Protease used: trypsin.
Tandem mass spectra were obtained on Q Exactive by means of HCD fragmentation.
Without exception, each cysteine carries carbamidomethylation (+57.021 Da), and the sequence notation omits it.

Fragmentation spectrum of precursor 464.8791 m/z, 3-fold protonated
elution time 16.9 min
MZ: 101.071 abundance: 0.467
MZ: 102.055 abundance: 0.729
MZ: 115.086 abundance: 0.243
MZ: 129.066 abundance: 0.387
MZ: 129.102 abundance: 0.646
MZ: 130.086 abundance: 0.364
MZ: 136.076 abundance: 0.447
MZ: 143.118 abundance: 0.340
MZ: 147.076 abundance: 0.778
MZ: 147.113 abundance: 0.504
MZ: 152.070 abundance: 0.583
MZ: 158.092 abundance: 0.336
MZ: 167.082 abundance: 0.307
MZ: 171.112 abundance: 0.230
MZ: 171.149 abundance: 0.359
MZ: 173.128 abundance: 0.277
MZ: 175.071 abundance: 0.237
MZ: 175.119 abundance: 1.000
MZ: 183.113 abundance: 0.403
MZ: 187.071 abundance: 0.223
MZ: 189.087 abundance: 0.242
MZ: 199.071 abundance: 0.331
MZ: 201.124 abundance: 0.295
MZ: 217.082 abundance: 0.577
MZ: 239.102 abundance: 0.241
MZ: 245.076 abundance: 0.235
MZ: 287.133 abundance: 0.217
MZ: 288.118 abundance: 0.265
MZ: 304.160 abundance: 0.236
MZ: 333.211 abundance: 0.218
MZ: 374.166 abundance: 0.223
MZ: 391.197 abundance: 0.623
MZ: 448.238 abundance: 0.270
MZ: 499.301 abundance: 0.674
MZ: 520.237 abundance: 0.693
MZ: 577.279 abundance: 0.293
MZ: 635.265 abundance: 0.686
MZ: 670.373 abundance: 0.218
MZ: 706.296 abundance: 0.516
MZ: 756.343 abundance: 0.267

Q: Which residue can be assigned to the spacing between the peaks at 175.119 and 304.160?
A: Gap: 129.041 | Match: glutamate (E) | Residue mass: 129.043

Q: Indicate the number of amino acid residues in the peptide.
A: Residue count: 13.

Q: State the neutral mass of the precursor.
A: The calculation (m/z − 1.00728) × 3 returns 1391.615 Da.

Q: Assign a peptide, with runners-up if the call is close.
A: LSEASQAADESER
Confidence: confident, 99%

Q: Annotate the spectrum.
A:
mz,ion
101.071,immonium Q
102.055,immonium E
158.092,y1-NH3
173.128,a2
175.119,y1
183.113,b2-H2O
201.124,b2
287.133,y2-NH3
288.118,SEA internal
304.160,y2
374.166,y3-NH3
391.197,y3
520.237,y4
635.265,y5
706.296,y6

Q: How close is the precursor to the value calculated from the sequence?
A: The theoretical value, m/z 464.8794, yields a relative error of -0.7 ppm.

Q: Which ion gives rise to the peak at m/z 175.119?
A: It is y1 at m/z 175.119: the last residue (R), charge 1+.